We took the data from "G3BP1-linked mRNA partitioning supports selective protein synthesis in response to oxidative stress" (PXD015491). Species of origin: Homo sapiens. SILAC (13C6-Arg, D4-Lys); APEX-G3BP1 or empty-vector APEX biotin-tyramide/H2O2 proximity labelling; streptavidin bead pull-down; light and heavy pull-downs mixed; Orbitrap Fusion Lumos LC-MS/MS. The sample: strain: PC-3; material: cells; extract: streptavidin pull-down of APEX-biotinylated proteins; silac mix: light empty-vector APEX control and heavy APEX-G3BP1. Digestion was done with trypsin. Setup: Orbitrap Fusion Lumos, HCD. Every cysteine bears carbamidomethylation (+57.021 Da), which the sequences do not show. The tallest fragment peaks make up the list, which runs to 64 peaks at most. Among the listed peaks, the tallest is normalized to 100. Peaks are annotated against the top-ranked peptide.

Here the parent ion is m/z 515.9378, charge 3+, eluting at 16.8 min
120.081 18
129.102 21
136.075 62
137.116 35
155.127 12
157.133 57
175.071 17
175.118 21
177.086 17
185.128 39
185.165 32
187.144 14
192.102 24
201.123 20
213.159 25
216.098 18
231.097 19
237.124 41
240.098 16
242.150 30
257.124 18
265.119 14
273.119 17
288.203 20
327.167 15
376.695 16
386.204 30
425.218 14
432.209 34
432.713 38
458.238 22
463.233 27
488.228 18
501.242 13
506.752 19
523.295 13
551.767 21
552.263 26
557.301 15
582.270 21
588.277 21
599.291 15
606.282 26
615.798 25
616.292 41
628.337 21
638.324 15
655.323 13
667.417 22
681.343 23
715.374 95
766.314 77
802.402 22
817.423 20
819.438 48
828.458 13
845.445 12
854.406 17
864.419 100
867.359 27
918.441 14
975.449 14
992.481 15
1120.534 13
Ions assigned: y7 864.42, a2 157.13, y10-NH3^2 616.29, b2 185.13, y7^2 432.71, y9-NH3^2 552.26, y10-H2O^2 615.80, b12^2 681.34, y9-H2O^2 551.77, y8-NH3^2 488.23, y8 992.48, y5 638.32, y8-NH3 975.45, y9 1120.53, y4 523.30
Proposed sequence: ALLQQQPEDDSK(+8)R(+10), 99%
Theoretical neutral mass: 1544.7914 Da | Precursor mass error: +0.1 ppm | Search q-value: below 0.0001 | Protein match: Signal recognition particle subunit SRP68 (SRP68, Q9UHB9) | Observed mass: 1544.792 Da